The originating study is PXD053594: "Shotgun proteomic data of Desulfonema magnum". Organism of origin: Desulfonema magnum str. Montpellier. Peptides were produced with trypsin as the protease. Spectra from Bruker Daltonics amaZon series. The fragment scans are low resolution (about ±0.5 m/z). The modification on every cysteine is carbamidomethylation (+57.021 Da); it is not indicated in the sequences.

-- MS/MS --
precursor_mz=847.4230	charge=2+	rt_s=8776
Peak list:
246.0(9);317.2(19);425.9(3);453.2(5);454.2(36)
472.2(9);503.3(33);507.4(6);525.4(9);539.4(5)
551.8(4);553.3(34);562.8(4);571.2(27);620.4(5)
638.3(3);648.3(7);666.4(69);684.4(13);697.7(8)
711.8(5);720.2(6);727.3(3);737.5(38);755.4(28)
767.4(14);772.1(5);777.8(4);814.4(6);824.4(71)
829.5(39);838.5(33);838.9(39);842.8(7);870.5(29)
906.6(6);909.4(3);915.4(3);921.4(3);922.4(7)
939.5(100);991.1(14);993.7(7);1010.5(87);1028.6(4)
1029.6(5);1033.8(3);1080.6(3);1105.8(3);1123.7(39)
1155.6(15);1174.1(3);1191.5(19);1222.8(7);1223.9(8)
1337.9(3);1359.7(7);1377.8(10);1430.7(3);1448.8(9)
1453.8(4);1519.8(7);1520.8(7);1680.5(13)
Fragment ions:
mz,ion
246.0,y2
317.2,y3
503.3,y4
666.4,y5
767.4,y6
824.4,y7
939.5,y8
1010.5,y9
1123.7,y10
1222.8,y11
472.2,b5
571.2,b6
684.4,b7
755.4,b8
870.5,b9
1028.6,b11
1191.5,b12
1377.8,b13
1448.8,b14
1519.8,b15
648.3,y5-H2O
921.4,y8-H2O
922.4,y8-NH3
454.2,b5-H2O
553.3,b6-H2O
737.5,b8-H2O
909.4,b10-H2O
1359.7,b13-H2O
1430.7,b14-H2O
838.5,p-H2O++
1520.8,b15 isotope
Candidates:
- EGIGDVLADGTYWAAR (confident, 99%)
Chemical formula: C75H112N20O25; Calculated monoisotopic mass: 1692.8107 Da; Cleavages seen: 11 of 15; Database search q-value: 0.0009; Source protein: Tungsten-containing aldehyde:ferredoxin oxidoreductase (bamB, A0A975BT57); Protein positions: 400-415; Organism: Desulfonema magnum; Observed mass: 1692.831 Da; Order taken from the database: E1-D5